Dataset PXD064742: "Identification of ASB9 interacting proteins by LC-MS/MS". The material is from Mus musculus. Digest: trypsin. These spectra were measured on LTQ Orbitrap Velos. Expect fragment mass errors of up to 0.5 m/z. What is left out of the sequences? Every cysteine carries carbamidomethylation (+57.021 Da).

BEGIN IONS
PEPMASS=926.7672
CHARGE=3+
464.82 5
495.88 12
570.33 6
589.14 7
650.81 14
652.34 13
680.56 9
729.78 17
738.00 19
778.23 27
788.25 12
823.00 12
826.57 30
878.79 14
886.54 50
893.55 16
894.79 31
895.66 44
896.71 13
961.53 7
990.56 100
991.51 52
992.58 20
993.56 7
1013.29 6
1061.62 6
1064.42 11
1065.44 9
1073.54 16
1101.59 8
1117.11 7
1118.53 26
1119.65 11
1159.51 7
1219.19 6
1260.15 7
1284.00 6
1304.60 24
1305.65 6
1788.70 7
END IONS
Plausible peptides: {"WDPDHPGSNQLNLWQPQLSDSSTR": "90%"}
PTMs: none
Theoretical neutral mass: 2777.2794 Da
Precursor mass error: +0.1 ppm
Explained intensity: 54%
Bonds covered: 7 of 23
Protein match: Spermidine/spermine N(1)-acetyltransferase-like protein 1 (Satl1, Q9D5N8)
Protein positions: 206-229
Precursor neutral mass: 2777.280 Da
Residues whose order the peaks leave open: W1-D2, P3-Q10, L11-L13, Q17-L18, S19-R24
Peak labels: 495.88 y9^2+, 652.34 y6, 738.00 b13^2+, 823.00 y14^2+, 826.57 y22^3+, 893.55 y8, 894.79 b15^2+, 990.56 y9, 991.51 y9 M+1, 1064.42 y19^2+ or b18^2+, 1101.59 y10-NH3, 1118.53 y10, 1119.65 y10 M+1, 1304.60 y11, 1305.65 y11 M+1, 1788.70 b15